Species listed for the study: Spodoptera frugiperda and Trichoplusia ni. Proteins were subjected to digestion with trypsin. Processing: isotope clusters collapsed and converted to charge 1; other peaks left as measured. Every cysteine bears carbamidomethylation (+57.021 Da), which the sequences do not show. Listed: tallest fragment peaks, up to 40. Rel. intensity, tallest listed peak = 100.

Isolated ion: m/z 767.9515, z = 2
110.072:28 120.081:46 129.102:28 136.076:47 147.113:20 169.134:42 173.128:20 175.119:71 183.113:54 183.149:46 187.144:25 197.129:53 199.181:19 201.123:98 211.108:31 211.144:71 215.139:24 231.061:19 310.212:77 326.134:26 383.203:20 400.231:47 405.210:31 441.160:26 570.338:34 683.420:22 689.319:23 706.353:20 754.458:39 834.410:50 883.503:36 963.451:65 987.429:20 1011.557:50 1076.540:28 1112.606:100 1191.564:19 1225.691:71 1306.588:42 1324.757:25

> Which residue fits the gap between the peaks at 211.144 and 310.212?
Spacing 99.068 -> valine (V), residue mass 99.068.

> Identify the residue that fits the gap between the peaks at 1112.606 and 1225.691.
The difference is 113.085, which corresponds to leucine or isoleucine (L/I), residue mass 113.084.

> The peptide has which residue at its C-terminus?
Arginine, symbol R.

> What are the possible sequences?
LPVLTQEALGLPQR
Probability: 0.99

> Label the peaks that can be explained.
1112.606 (y10), 310.212 (b3), 1225.691 (y11), 211.144 (b2), 175.119 (y1), 197.129 (internal PV), 1011.557 (y9), 400.231 (y3), 183.149 (a2), 169.134 (internal PV-CO), 754.458 (y7), 883.503 (y8), 570.338 (y5), 1324.757 (y12), 187.144 (internal LT-CO), 215.139 (internal LT), 683.420 (y6), 383.203 (y3-NH3)

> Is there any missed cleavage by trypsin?
None present.

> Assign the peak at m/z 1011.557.
The identity of the m/z 1011.557 peak is y9: the last 9 residues (QEALGLPQR), charge 1+.

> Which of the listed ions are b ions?
b2 and b3.